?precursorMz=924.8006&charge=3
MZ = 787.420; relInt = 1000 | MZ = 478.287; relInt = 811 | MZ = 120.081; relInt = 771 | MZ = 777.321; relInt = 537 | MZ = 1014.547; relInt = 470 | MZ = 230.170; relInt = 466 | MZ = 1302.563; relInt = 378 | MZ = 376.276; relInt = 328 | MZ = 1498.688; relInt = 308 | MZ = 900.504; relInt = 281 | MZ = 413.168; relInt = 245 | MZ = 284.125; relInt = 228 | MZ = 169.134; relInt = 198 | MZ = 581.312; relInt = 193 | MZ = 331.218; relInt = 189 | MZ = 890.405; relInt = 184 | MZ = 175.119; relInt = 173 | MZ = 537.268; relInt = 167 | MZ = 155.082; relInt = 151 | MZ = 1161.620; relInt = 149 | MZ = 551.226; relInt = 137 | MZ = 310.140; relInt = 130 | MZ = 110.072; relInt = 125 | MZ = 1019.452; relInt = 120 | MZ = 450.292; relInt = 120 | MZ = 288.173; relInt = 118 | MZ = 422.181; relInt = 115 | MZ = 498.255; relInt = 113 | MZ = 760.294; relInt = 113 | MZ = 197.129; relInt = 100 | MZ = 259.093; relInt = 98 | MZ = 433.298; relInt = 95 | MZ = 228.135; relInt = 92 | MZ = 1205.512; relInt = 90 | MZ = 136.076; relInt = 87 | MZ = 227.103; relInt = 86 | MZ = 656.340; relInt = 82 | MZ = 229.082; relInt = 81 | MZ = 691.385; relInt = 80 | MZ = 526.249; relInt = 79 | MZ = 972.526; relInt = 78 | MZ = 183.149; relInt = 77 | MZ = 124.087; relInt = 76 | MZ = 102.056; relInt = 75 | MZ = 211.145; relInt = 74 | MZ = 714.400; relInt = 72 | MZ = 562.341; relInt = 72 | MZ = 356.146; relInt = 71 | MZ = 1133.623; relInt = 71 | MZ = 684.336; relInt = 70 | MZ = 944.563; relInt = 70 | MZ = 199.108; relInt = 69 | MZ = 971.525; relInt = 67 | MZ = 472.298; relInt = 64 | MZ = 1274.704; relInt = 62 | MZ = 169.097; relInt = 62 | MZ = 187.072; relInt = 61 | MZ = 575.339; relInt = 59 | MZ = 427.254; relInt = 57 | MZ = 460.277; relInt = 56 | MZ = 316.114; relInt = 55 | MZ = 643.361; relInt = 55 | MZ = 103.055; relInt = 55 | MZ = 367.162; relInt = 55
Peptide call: [TMT6plex]-TFPPDLNFLPVPGEELPEEC[Carbamidomethyl]SR, probability 99%
Mods: a TMT 6/10/11-plex tag on the N-terminus and carbamidomethylation on C20
Formula: C122[13C]4H191N28[15N]O39S
Mass error: +4.3 ppm
Backbone bonds with an ion: 16 of 21
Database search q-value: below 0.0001
Source protein: Clustered mitochondria protein homolog (Cluh, Q5SW19)
Protein's organism: Mus musculus
Observed mass: 2771.380 Da
Peak labels:
| m/z | ion |
|---|---|
| 175.119 | y1+ +R |
| 422.181 | y3+ +C[Carbamidomethyl]S |
| 551.226 | y4+ +E |
| 777.321 | y6+ +PE |
| 890.405 | y7+ +L |
| 1019.452 | y8+ +E |
| 1205.512 | y10+ +GE |
| 1302.563 | y11+ +P |
| 1498.688 | y13+ +PV |
| 331.218 | b1+ +[TMT6plex]-T |
| 478.287 | b2+ +F |
| 575.339 | b3+ +P |
| 787.420 | b5+ +PD |
| 900.504 | b6+ +L |
| 1014.547 | b7+ +N |
| 1161.620 | b8+ +F |
| 1274.704 | b9+ +L |
| 760.294 | y6-NH3+ |
| 460.277 | b2-H2O+ |
| 450.292 | a2+ |
| 1133.623 | a8+ |
| 155.082 | int. PG |
| 169.134 | int. PV-CO |
| 183.149 | int. LP-CO |
| 187.072 | int. GE |
| 197.129 | int. PV |
| 199.108 | int. PE-CO |
| 211.145 | int. LP |
| 227.103 | int. PE |
| 228.135 | int. LN |
| 259.093 | int. EE |
| 284.125 | int. PGE |
| 310.140 | int. PPD |
| 316.114 | int. GEE |
| 356.146 | int. PEE |
| 413.168 | int. PGEE |
| 526.249 | int. PGEEL |
| 537.268 | int. PPDLN |
| 684.336 | int. PPDLNF |
| 102.056 | immonium E |
| 120.081 | immonium F |
| 230.170 | tag ion |

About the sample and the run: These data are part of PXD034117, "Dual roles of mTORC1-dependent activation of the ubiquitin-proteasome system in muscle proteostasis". The sample derives from Mus musculus. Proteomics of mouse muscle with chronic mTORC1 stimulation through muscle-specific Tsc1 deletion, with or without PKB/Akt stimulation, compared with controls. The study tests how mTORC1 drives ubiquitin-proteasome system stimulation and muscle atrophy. Proteins were subjected to digestion with trypsin. Data were collected on Q Exactive HF.